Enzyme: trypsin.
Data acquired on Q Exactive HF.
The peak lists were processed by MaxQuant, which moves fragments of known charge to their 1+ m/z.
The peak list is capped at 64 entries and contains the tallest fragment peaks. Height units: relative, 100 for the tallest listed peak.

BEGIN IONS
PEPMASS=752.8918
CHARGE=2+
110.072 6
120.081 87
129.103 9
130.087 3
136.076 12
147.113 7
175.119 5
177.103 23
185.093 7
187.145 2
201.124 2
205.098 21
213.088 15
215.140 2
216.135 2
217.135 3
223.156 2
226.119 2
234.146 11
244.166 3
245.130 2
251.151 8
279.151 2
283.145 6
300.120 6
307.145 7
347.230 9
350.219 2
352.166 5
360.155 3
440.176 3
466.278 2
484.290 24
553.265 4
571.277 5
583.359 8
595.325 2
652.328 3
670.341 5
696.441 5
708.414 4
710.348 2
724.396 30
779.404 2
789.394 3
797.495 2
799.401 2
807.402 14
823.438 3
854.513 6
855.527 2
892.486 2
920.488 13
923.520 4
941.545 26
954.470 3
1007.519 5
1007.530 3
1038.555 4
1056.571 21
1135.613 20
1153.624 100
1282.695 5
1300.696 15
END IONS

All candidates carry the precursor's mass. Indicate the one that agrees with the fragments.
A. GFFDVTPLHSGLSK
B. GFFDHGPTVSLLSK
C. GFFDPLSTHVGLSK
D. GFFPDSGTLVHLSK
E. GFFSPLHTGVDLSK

D: GFFPDSGTLVHLSK. How many b and y ions does each candidate match? 8 for A, 8 for B, 9 for C, 14 for D and 8 for E.

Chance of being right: 0.99
Matched peaks:
immonium H 110.072
immonium F 120.081
y1-18 129.103
y1-17 130.087
y1 147.113
a2 177.103
int(PD-28) 185.093
int(TL-28) 187.145
int(LS) 201.124
b2 205.098
int(PD) 213.088
int(TL) 215.140
y2-18 216.135
int(FP-28) 217.135
int(HL-28) 223.156
y2 234.146
int(FP) 245.130
int(HL) 251.151
int(PDS) 300.120
y3 347.230
int(LVH) 350.219
b3 352.166
int(FPD) 360.155
y4-18 466.278
y4 484.290
int(PDSGTL) 571.277
y5 583.359
y6 696.441
y7 797.495
y8 854.513
y9 941.545
y10-18 1038.555
y10 1056.571
y11-18 1135.613
y11 1153.624
y12-18 1282.695
y12 1300.696